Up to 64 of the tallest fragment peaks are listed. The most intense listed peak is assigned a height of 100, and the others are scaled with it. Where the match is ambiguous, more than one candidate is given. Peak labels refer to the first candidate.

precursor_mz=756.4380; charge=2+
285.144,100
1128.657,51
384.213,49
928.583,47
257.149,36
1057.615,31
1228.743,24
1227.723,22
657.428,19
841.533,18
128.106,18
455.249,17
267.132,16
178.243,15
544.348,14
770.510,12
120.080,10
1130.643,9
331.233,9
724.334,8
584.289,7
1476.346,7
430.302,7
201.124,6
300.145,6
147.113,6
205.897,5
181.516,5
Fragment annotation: y_1 +K 147.113, y_3 +LA 331.233, y_4 +V 430.302, y_5 +N 544.348, y_6 +I 657.428, y_7 +I 770.510, y_9 +SA 928.583, y_10 +E 1057.615, y_11 +A 1128.657, y_12 +V 1227.723, b_2 +[Acetyl]-LE 285.144, b_3 +V 384.213, b_4 +A 455.249, b_5 +E 584.289, y_2-17 201.124, b_2-18 267.132, a_1 128.106, a_2 257.149
Proposed sequence: [Acetyl]-LEVAESAIINVLAK (85%)
Modified residues: acetylation on the N-terminus
Monoisotopic mass: 1510.8607 Da
Mass error: +0.5 ppm
Bond coverage: 10 of 13
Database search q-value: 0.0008
Measured neutral mass: 1510.861 Da

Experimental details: Sample conditions: organism: Saccharomyces cerevisiae. Cleavage enzyme: trypsin. Fragmentation used: HCD.